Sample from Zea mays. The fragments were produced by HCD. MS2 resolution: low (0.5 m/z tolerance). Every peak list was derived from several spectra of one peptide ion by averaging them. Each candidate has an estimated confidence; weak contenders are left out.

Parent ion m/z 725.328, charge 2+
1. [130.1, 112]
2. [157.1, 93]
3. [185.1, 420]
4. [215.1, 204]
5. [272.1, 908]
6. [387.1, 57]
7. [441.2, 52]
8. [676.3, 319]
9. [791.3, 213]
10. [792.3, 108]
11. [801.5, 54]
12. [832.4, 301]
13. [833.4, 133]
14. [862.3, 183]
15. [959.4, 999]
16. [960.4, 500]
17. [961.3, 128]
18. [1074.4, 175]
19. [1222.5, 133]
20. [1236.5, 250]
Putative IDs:
* VEFDPADLTDDGR [0.90]
Formula: C61H92N16O25
Calculated mass: 1448.6420 Da
Intensity explained: 53%
Cleavages seen: 5 of 12
Order not fixed by the main ion series: V1-F3, L8-R13
Fragment matches:
- y9, 959.4
- y9 M+1, 960.4
- y6, 676.3
- y7, 791.3
- y2-NH3, 215.1
- y8, 862.3
- y10, 1074.4
- y7 M+1, 792.3
- y1-H2O, 157.1
- y7-H2O++, 387.1